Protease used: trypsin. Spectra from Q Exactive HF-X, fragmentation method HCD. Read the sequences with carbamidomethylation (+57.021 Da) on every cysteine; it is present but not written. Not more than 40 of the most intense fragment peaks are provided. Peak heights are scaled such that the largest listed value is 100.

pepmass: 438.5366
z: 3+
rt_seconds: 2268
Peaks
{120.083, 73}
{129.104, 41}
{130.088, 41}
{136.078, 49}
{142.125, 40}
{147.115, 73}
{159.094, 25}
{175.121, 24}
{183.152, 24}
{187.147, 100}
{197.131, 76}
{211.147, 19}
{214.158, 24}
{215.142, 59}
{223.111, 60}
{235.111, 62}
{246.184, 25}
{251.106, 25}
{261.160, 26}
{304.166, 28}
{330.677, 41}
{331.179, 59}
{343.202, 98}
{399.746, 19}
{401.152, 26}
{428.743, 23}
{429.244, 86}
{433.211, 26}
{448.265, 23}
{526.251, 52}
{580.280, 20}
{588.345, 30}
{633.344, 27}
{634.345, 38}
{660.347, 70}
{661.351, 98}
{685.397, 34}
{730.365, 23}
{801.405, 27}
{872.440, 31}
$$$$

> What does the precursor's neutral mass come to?
The m/z less the proton mass (1.00728), all multiplied by 3, is 1312.588 Da.

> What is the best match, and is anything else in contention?
DFDREAFEER
P(correct): 0.99

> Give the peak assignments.
120.083 -> imm F | 175.121 -> y1 | 235.111 -> a2 | 304.166 -> y2 | 433.211 -> y3 | 526.251 -> y8++ | 580.280 -> y4

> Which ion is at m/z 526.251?
m/z 526.251 is due to y8++, that is, the last 8 residues (DREAFEER), charge 2+.

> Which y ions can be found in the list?
y1, y2, y3, y4 and y8.